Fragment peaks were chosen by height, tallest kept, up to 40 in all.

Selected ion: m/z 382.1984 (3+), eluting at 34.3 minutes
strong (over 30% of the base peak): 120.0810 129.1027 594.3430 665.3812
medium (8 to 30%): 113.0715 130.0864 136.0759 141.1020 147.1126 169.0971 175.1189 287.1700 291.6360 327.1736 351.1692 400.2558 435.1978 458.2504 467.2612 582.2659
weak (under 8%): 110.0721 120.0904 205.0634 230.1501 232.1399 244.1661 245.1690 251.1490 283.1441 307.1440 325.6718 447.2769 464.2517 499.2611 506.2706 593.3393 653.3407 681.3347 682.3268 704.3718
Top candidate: FYRDVLGM[Oxidation]K (confidence 0.99)
Molecular formula: C52H81N13O14S | Calculated mass: 1143.5747 Da | Precursor mass error: -1.1 ppm | Share of listed intensity explained: 60% | Bonds covered: 5 of 8 | Source protein: Glyoxalase domain-containing protein 4 (GLOD4, Q9HC38) | Position in protein: 22-30 | Protein's organism: Homo sapiens | Precursor neutral mass: 1143.573 Da
Ion assignments: imm. F 120.0810; y1-H2O 129.1027; y1-NH3 130.0864; imm. Y 136.0759; y1 147.1126; y2-CH4SO 230.1501; a2 283.1441; y3-CH4SO 287.1700; b4++ 291.6360; y3 351.1692; y4-CH4SO 400.2558; internal YRD 435.1978; y4 464.2517; y8-CH4SO++ 467.2612; y8++ 499.2611; b4 582.2659; a5 653.3407; b5 681.3347

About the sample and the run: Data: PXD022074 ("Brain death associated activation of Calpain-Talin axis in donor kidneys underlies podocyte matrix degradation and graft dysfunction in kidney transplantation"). The sample was prepared from Homo sapiens. Experimental condition: run type: fraction series; material: kidney cortex biopsy, pooled; fraction: gel slice 17. Enzyme used for proteolysis: trypsin. Instrument = Q Exactive HF.